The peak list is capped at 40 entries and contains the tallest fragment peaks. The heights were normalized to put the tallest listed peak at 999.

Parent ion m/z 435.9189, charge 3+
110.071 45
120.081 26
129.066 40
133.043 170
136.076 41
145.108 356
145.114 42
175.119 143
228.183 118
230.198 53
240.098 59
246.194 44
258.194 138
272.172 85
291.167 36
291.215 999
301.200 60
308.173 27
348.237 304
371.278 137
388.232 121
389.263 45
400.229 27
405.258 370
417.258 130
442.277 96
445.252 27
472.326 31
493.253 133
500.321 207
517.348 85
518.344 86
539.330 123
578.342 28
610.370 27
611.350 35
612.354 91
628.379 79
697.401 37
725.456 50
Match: [+144.1021]-IIEQC[+57.0215]LNK[+144.1021] (prob. 99%)
Cleavages seen: 7 of 7; Protein's organism: Mus musculus
Marked peaks:
291.22 y1
405.26 y2
518.34 y3
258.19 b1
371.28 b2
500.32 b3
628.38 b4
388.23 y2-NH3
610.37 b4-H2O
611.35 b4-NH3
230.20 a1
472.33 a3
133.04 imm C(cam)
145.11 intact tag

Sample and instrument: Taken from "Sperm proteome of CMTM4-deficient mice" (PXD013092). Biological source: Mus musculus. Sample details: material: sperm; itraq mix: Cmtm4 knockout and wild type. Proteins were proteolysed with trypsin. Acquired on Q Exactive.